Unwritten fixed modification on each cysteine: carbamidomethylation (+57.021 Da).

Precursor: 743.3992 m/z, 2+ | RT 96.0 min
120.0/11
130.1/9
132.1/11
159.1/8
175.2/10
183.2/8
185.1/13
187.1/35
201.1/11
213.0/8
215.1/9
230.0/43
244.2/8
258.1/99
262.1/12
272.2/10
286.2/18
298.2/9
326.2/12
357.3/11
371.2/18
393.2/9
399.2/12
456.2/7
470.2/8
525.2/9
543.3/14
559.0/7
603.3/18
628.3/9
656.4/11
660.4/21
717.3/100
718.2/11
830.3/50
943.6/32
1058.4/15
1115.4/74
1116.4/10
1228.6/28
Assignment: AWIGDLLGGPLMSR
Conf.: 99%
Other possibilities: none close
Modified residues: none | Elemental formula: C67H108N18O18S | Share of listed intensity explained: 74% | Bonds covered: 11 of 13 | Neutral mass: 1484.784 Da
Labelled peaks:
ion	m/z
y(1)+	175.2
y(2)+	262.1
y(3)+	393.2
y(5)+	603.3
y(6)+	660.4
y(7)+	717.3
y(8)+	830.3
y(9)+	943.6
y(10)+	1058.4
y(11)+	1115.4
y(12)+	1228.6
b(2)+	258.1
b(3)+	371.2
b(5)+	543.3
b(6)+	656.4
y(2)-H2O+	244.2
b(5)-H2O+	525.2
a(2)+	230.0
a(6)+	628.3
immonium W	159.1
y(7)+ 13C	718.2
y(11)+ 13C	1116.4

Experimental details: The sample analysed here came from Salmonella phage SPN3US. Experimental condition: material: cells; medium: M9CA medium with glucose. Digest: trypsin. Instrument: Orbitrap Fusion Lumos. The fragment scans are low resolution (about ±0.5 m/z).